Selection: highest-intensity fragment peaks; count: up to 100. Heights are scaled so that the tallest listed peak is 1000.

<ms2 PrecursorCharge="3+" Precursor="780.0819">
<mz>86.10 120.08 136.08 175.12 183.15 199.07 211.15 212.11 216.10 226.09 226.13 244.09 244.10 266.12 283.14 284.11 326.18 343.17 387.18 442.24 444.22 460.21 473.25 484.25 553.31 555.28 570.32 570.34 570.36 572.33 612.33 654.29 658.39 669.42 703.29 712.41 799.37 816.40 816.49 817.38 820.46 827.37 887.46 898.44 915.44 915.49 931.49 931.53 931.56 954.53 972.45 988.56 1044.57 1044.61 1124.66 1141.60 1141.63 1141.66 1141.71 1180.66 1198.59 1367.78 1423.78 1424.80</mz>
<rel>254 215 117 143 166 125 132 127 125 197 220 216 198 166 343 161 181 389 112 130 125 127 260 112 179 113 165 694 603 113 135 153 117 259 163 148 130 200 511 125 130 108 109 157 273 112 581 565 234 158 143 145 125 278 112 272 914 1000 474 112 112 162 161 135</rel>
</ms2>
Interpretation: NEVTDSGIVGPQPIDFVPNALR [probable]
Theoretical neutral mass: 2337.1965 Da; Precursor mass error: +11.7 ppm; Matched intensity: 32%; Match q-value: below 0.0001; From protein: Glycosyltransferase 8 domain-containing protein 1 (GLT8D1, Q68CQ7); Observed mass: 2337.224 Da
Explained peaks: y1 = 175.12; y5 = 570.34; y7 = 816.49; y8 = 931.49; y9 = 1044.57; y10 = 1141.63; y13 = 1423.78; b2 = 244.09; b7 = 703.29; b9 = 915.44; b10 = 972.45; y5-NH3 = 553.31; a2 = 216.10; L/I immonium = 86.10; F immonium = 120.08

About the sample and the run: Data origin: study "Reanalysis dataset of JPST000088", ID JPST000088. organism=Homo sapiens. Proteins were digested with trypsin. Acquisition instrument: TripleTOF 5600.